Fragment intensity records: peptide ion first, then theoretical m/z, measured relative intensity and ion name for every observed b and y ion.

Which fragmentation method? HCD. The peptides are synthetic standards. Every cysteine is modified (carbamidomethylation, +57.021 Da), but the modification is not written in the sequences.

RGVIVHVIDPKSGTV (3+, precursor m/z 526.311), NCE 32
110.071 32 imm H
118.086 2 y1
219.134 3 y2
331.708 100 b6++
381.243 28 b7++
426.282 6 b4
437.785 4 b8++
491.282 2 y5
495.298 34 b9++
525.351 49 b5
588.335 48 y6
607.872 1 b11++
651.388 1 b12++
662.410 16 b6
679.899 1 b13++
703.362 5 y7
761.478 2 b7
816.446 9 y8
915.515 4 y9
989.589 4 b9

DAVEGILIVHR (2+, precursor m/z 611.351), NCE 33
175.119 17 y1
187.071 53 b2
286.140 40 b3
312.178 15 y2
319.211 2 y5++
375.753 1 y6++
404.264 5 y7++
411.246 30 y3
415.182 6 b4
468.785 7 y8++
472.204 14 b5
518.319 9 y9++
524.330 38 y4
553.838 2 y10++
585.288 9 b6
637.414 77 y5
698.372 5 b7
750.498 19 y6
807.520 100 y7
811.456 1 b8
936.562 95 y8
1035.631 10 y9

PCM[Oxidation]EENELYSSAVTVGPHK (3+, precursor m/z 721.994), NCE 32
147.113 11 y1
258.091 7 b2
284.172 11 y2
369.219 4 y7++
381.224 27 y3
404.737 4 y8++
405.126 11 b3
438.246 76 y4
448.253 7 y9++
491.769 7 y10++
534.169 26 b4
537.314 27 y5
573.301 7 y11++
638.362 68 y6
663.211 27 b5
737.430 52 y7
777.254 33 b6
808.468 35 y8
895.500 52 y9
906.297 100 b7
982.532 84 y10
1019.381 46 b8
1145.595 45 y11
1258.679 5 y12